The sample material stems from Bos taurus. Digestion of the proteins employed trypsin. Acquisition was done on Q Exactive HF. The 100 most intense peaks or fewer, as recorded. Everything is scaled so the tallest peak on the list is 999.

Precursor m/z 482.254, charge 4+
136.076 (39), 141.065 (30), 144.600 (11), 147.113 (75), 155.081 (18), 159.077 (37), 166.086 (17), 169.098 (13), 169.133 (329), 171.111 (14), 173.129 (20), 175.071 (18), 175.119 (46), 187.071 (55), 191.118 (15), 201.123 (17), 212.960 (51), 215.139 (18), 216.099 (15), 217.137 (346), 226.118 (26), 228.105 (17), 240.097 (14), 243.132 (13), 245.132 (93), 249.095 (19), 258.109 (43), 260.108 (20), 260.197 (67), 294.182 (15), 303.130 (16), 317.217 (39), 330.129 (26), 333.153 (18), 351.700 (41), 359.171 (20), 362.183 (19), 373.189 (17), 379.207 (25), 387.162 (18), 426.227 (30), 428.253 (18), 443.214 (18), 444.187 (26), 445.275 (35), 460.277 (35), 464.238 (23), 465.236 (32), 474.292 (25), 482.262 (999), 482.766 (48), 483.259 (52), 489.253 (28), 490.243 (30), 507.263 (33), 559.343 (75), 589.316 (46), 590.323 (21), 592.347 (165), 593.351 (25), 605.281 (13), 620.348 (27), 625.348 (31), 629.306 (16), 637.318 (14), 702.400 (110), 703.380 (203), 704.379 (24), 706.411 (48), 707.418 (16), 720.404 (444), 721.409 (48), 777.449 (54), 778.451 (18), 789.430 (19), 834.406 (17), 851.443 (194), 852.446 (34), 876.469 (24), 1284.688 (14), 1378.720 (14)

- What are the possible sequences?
  QHLQIQSSQSSLDDVIK (high, 99%)

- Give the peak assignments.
  m/z 147.113: y1
m/z 245.132: b4-H2O++
m/z 249.095: b2-NH3
m/z 260.197: y2
m/z 351.700: y6++
m/z 362.183: b3-NH3
m/z 379.207: b3
m/z 474.292: y4
m/z 489.253: b4-H2O
m/z 490.243: b4-NH3
m/z 507.263: b4
m/z 589.316: y5
m/z 590.323: y5 isotope
m/z 620.348: b5
m/z 702.400: y6
m/z 789.430: y7
m/z 876.469: y8
Another precursor seems to contribute: LMQFQGLK, 2+, precursor 482.77. Ions: y3 317.217, b3 373.189, y4 445.275, y5 592.347, y6 720.404, y7 851.443